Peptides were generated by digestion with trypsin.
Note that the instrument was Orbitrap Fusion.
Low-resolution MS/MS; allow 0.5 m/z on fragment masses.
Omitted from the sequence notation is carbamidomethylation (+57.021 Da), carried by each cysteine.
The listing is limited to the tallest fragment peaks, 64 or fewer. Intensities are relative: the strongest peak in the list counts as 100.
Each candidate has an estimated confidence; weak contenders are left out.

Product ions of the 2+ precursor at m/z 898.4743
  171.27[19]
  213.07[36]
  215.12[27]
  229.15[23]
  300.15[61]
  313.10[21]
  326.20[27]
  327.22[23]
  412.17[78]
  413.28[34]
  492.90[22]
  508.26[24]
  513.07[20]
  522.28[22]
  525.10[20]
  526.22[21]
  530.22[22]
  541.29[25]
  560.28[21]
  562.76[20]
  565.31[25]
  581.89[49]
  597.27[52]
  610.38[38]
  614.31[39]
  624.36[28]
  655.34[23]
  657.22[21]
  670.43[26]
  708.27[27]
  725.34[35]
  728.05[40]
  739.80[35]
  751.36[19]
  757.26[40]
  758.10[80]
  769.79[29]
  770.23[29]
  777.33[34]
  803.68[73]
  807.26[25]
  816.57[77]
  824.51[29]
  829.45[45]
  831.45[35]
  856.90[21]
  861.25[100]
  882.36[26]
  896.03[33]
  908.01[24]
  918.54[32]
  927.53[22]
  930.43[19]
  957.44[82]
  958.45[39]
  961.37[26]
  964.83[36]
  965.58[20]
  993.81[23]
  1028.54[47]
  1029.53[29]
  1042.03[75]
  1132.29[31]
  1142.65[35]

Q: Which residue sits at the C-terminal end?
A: That is lysine (K).

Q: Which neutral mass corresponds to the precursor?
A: Subtract 1.00728 from the m/z and multiply the result by 2: 1794.934 Da.

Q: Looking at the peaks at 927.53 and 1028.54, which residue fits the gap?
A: That is a gap of 101.01, so it matches threonine (T) (residue mass 101.05).

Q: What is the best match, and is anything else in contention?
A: EISPDLLTSAVEEHKK (99%)

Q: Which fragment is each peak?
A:
- y3, 412.17
- y4, 541.29
- y5, 670.43
- y8, 927.53
- y9, 1028.54
- y14++, 777.33
- b6, 655.34
- a2, 215.12
- y6-H2O or b7-NH3, 751.36
- y9 M+1, 1029.53

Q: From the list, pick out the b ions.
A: b6.

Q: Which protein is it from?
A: 3-dehydroquinate synthase (Tery_2977, Q110D9), residues 409 to 424.